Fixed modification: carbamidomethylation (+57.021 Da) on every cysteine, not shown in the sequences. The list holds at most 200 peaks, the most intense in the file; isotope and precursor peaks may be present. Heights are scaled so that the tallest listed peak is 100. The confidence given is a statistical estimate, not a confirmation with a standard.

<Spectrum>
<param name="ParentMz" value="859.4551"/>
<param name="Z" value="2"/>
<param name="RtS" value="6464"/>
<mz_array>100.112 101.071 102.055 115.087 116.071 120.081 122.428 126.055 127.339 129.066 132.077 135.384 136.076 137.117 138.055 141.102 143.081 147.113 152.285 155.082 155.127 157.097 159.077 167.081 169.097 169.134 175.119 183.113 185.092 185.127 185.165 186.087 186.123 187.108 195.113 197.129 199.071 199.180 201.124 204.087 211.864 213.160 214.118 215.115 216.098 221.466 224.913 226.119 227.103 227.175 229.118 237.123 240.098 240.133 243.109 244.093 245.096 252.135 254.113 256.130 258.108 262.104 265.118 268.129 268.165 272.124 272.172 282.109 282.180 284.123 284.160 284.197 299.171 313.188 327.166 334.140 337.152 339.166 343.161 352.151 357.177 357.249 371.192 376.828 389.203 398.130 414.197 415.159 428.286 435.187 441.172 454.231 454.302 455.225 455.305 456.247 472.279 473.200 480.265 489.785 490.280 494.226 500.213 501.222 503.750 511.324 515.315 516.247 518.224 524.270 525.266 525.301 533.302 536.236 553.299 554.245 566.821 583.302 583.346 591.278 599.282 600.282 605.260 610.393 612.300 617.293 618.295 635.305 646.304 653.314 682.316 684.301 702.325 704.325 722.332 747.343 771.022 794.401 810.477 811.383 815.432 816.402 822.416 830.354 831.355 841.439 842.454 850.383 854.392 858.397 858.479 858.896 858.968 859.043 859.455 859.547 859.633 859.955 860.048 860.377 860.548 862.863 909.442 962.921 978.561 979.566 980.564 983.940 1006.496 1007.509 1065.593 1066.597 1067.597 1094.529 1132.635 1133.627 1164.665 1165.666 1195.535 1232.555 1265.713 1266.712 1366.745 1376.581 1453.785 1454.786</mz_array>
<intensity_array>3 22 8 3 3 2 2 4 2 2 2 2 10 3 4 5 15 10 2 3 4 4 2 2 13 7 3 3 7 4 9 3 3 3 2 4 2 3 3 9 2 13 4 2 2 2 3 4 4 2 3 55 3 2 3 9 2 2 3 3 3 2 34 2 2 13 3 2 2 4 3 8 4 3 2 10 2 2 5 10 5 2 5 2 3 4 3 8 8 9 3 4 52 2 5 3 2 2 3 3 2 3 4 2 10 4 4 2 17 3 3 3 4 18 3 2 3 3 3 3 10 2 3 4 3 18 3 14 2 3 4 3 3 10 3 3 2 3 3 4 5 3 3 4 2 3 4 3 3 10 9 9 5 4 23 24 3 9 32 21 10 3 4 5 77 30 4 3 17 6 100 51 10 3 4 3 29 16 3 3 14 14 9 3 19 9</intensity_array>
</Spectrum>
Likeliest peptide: TYSTTVSPAVQEPPLK
Assignment confidence: near certain
Elemental formula: C77H124N18O26
Calculated monoisotopic mass: 1716.8934 Da
Matched intensity: 55%
Bond coverage: 11 of 15
Protein match: Zinc finger E-box-binding homeobox 1 (ZEB1, P37275)
Measured neutral mass: 1716.896 Da
Peaks accounted for: 101.071 (imm. Q); 102.055 (imm. E); 136.076 (imm. Y); 141.102 (internal-PA-CO); 147.113 (y1); 157.097 (internal-SP-CO); 167.081 (internal-SP-H2O); 169.097 (internal-PA); 183.113 (internal-TV-H2O); 185.092 (internal-SP); 187.108 (internal-VS); 195.113 (internal-PP); 201.124 (internal-TV); 227.103 (internal-EP); 237.123 (a2); 240.098 (internal-QE-H2O); 256.130 (internal-SPA); 258.108 (internal-QE); 265.118 (b2); 268.165 (internal-PAV); 284.160 (internal-VSP); 299.171 (internal-AVQ); 334.140 (b3-H2O); 339.166 (internal-VQE-H2O); 352.151 (b3); 357.177 (internal-VQE); 357.249 (y3); 389.203 (internal-STTV); 435.187 (b4-H2O); 454.231 (internal-VQEP); 454.302 (y4); 455.305 (y4 M+1); 489.785 (y9^2); 525.266 (internal-PAVQE); 533.302 (y10^2); 536.236 (b5-H2O); 554.245 (b5); 583.346 (y5); 635.305 (b6-H2O); 653.314 (b6); 722.332 (b7-H2O); 810.477 (y7); 859.455 (precursor^2); 859.955 (precursor^2 M+1); 978.561 (y9); 979.566 (y9 M+1); 980.564 (y9 M+2); 1065.593 (y10); 1066.597 (y10 M+1); 1067.597 (y10 M+2); 1164.665 (y11); 1165.666 (y11 M+1); 1265.713 (y12); 1266.712 (y12 M+1); 1453.785 (y14); 1454.786 (y14 M+1)

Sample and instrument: The sample was prepared from Homo sapiens. Method used for fragmentation: HCD.